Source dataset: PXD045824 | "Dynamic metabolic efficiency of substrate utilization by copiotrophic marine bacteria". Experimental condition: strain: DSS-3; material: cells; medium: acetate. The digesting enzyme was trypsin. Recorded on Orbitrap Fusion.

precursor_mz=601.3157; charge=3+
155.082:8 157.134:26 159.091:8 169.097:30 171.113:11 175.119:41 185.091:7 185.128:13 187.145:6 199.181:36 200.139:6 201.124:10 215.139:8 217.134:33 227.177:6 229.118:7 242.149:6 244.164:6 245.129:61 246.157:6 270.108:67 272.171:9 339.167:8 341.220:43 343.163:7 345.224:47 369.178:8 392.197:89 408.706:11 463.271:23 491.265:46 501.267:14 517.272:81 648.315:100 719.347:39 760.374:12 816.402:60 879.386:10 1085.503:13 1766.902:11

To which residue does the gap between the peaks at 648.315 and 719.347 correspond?
Observed 71.032, residue mass 71.037, matched to alanine (A).

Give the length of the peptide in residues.
The peptide is 17 residues long.

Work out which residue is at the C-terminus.
Arginine, i.e. R.

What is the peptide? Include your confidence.
LLPFFVPGDPAMGDAVR, almost certain

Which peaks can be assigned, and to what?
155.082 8 int PG
157.134 26 unassigned
159.091 8 unassigned
169.097 30 int PA
171.113 11 int AV
175.119 41 y1
185.091 7 unassigned
185.128 13 unassigned
187.145 6 unassigned
199.181 36 a2
200.139 6 unassigned
201.124 10 unassigned
215.139 8 unassigned
217.134 33 int PF-CO
227.177 6 b2
229.118 7 unassigned
242.149 6 unassigned
244.164 6 unassigned
245.129 61 int PF
246.157 6 unassigned
270.108 67 int PGD
272.171 9 unassigned
339.167 8 unassigned
341.220 43 unassigned
343.163 7 int GDAV
345.224 47 y3
369.178 8 int VPGD
392.197 89 int PFF
408.706 11 y8²⁺
463.271 23 unassigned
491.265 46 int PFFV
501.267 14 unassigned
517.272 81 y5
648.315 100 y6
719.347 39 y7
760.374 12 unassigned
816.402 60 y8
879.386 10 unassigned
1085.503 13 y11
1766.902 11 unassigned